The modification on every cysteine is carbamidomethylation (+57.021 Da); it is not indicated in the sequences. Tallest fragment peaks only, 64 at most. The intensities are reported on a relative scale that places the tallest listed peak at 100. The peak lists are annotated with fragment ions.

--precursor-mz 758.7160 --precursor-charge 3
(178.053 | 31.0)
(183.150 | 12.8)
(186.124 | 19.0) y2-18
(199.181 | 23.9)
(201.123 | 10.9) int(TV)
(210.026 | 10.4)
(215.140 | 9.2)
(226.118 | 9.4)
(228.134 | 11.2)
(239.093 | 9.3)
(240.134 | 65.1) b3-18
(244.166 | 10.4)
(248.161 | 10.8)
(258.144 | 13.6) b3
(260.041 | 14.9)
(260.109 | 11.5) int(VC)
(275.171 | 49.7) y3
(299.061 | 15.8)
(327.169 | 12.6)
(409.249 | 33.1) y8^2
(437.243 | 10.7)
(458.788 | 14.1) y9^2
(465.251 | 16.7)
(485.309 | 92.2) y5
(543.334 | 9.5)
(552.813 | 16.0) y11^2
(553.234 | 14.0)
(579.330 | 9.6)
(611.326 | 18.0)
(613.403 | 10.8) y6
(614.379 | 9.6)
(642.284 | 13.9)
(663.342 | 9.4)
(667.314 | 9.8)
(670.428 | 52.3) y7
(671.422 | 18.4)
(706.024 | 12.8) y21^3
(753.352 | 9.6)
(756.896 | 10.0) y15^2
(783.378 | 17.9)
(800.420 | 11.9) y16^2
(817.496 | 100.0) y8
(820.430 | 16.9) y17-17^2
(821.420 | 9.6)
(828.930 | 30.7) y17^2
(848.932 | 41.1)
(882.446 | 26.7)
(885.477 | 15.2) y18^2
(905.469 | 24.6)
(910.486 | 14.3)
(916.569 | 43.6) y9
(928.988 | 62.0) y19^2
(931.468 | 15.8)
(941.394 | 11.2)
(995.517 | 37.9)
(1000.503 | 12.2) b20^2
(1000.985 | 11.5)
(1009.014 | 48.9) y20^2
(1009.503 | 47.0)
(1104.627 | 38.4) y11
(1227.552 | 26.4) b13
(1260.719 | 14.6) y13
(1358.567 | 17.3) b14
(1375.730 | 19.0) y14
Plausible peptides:
  GTVCSLGSHDGVGMVFGKPIAGK	99%
PTMs: only the fixed ones; Calculated monoisotopic mass: 2273.1297 Da; Precursor mass error: -1.5 ppm; Species: Staphylococcus aureus; Neutral mass: 2273.126 Da

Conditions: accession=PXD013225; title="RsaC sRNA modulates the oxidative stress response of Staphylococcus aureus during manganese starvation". The sample analysed here came from Staphylococcus aureus. Conditions of this sample: material: cytoplasmic proteins; method: label-free nanoLC-MS/MS. The proteins were cleaved with trypsin.